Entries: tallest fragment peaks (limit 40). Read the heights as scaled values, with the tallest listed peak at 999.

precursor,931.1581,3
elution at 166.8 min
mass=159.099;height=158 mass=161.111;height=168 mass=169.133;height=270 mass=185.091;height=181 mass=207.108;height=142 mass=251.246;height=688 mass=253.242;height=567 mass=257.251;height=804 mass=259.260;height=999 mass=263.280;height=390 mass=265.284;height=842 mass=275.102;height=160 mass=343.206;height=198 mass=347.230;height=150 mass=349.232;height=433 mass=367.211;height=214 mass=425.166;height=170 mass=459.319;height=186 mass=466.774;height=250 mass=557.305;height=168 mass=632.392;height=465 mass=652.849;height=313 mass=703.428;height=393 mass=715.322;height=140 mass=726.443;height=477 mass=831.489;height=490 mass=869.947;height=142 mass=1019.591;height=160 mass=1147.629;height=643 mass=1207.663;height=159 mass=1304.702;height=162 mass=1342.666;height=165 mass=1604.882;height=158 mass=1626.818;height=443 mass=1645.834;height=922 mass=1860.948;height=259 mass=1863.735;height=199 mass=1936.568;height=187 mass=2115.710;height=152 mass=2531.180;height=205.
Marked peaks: b3+ (632.39) | y11++ (652.85) | b4+ (703.43) | y6+ (726.44) | b5+ (831.49) | b8+ (1147.63) | y10+ (1207.66) | y11+ (1304.70) | b10-NH3+ (1342.67) | y14-H2O+ (1626.82)
Possible identities:
  (tmtpro)-DLVAQTSQPDQPNYGFPLDLLR, probability 0.90
Chemical formula: C119[13C]7H196N30[15N]2O39
Mass error: +0.4 ppm
Explained intensity: 28%
Bond coverage: 7 of 21
Protein match: Protein FAM91A1 isoform X7 (LOC103158860, A0A9J7GJ86)
Protein's organism: Cricetulus griseus
Neutral mass: 2790.452 Da
Order not shown by the fragments: D1-V3, T6-Q8, P9-Q11, N13-F16, P17-R22

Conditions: The analysed material came from Cricetulus griseus. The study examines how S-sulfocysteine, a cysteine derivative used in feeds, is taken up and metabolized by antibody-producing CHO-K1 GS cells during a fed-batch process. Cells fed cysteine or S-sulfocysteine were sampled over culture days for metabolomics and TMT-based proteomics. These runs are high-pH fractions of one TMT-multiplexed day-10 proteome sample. Sample conditions: run type: fraction series; strain: CHO-K1 GS; material: cells; extract: tryptic peptides, high pH reversed-phase fraction; fraction: fraction 3. Cleaved with trypsin. Recorded on timsTOF Pro.